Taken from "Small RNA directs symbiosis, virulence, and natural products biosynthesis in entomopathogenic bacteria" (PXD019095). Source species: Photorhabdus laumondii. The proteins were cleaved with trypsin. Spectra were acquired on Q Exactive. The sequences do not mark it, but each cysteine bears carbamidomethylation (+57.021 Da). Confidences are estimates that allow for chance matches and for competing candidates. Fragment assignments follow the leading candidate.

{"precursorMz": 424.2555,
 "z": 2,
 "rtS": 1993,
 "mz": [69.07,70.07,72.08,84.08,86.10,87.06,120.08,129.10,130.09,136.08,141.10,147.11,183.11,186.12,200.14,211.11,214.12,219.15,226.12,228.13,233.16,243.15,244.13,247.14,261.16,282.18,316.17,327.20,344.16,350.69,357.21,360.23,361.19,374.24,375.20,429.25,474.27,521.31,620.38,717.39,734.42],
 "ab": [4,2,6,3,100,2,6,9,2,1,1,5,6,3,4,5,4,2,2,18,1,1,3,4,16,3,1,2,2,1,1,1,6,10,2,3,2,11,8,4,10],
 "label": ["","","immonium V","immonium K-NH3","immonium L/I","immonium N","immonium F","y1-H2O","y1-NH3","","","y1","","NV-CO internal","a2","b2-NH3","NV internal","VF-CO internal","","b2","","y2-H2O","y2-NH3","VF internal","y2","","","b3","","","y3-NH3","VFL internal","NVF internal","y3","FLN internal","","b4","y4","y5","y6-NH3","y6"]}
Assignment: INVFLNK, 0.99
Elemental formula: C40H66N10O10; Monoisotopic mass: 846.4963 Da; Mass error: +0.1 ppm; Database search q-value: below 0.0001; From protein: Ribosomal RNA large subunit methyltransferase K/L (rlmL, Q7N612); Protein positions: 139-145; Protein's organism: Photorhabdus laumondii; Stretches of unproven order: none